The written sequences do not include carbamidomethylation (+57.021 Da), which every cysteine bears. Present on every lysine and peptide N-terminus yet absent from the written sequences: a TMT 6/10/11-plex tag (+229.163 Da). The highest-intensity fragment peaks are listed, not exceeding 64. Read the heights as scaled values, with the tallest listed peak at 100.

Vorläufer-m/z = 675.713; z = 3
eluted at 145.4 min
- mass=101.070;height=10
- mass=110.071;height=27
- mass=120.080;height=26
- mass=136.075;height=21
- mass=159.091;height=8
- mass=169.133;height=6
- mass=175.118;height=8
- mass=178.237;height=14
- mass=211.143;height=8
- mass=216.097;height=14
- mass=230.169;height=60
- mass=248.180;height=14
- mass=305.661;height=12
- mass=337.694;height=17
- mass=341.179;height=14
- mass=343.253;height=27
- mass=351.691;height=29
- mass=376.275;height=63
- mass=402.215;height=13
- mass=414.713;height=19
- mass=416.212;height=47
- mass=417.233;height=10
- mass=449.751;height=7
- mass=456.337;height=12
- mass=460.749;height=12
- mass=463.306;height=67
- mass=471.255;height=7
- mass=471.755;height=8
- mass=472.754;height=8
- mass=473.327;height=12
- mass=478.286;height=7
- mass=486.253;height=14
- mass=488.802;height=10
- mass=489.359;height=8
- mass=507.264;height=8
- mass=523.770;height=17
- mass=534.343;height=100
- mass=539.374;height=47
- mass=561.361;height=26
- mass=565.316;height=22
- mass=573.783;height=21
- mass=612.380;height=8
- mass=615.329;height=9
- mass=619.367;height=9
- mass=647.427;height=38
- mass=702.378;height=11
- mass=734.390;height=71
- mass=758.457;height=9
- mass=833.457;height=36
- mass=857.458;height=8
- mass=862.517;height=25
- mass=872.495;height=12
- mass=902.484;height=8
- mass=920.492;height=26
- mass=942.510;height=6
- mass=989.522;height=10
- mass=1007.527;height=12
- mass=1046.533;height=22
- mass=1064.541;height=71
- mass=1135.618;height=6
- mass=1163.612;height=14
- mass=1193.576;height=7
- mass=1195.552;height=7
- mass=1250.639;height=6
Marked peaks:
101.070: imm. Q
120.080: imm. F
216.097: int SQ
230.169: whole tag
343.253: b1
376.275: y1
463.306: y2
534.343: y3
619.367: b3
647.427: y4
734.390: b4
758.457: y5-NH3
833.457: b5
862.517: y6
902.484: b6-H2O
920.492: b6
1007.527: b7
1046.533: b8-H2O
1064.541: b8
1135.618: a9
1163.612: b9
1250.639: b10
Assignment: IFEDVSSGVSQLASK (prob. 99%)
Mods: only the fixed ones; Formula: C84[13C]8H151N19[15N]2O29; Calculated mass: 2024.1196 Da; Share of listed intensity explained: 55%; Bond coverage: 13 of 14; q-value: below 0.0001; Species: Felis catus; Precursor neutral mass: 2024.117 Da

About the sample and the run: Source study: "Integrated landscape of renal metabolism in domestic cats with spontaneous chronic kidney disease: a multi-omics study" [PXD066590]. Source organism: Felis catus. The sample: material: kidney cortex. Proteins were cut into peptides with trypsin. Instrument = Orbitrap Fusion Lumos.